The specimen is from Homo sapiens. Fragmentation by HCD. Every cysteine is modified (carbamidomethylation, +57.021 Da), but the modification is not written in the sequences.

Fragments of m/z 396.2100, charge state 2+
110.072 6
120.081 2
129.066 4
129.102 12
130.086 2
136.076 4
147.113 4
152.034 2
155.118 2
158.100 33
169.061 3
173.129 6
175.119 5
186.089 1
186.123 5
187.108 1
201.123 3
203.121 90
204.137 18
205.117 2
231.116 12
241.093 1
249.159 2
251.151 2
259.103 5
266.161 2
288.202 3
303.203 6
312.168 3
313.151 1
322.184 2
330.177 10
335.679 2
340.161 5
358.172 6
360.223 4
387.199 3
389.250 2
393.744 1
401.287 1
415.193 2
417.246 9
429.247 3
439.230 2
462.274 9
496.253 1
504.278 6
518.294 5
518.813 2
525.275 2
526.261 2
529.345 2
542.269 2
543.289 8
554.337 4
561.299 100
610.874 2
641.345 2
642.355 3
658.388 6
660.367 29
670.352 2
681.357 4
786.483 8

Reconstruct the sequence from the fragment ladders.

The neutral mass is 790.405 Da for the 2+ precursor at m/z 396.2100.

y series, C-terminal residue first, counted from water plus a proton (19.018):
y1 147.113: +128.095 = K
y2 204.137: +57.024 = G
y3 303.203: +99.066 = V
y4 360.223: +57.020 = G
y5 417.246: +57.023 = G
y6 504.278: +87.032 = S
y7 561.299: +57.021 = G
y8 660.367: +99.068 = V
Difference between MH+ and the last y ion: 131.05 = M

Peptide: MVGSGGVGK | calculated mass: 790.401 Da.

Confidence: very likely, 90%
Ions assigned:
  561.299 y7
  203.121 a2
  660.367 y8
  204.137 y2
  231.116 b2
  129.102 y1-H2O
  417.246 y5
  543.289 y7-H2O
  504.278 y6
  303.203 y3
  259.103 GSGG internal
  186.123 y2-H2O
  147.113 y1
  360.223 y4
  387.199 p-H2O²⁺
  642.355 y8-H2O
  130.086 y1-NH3
  187.108 y2-NH3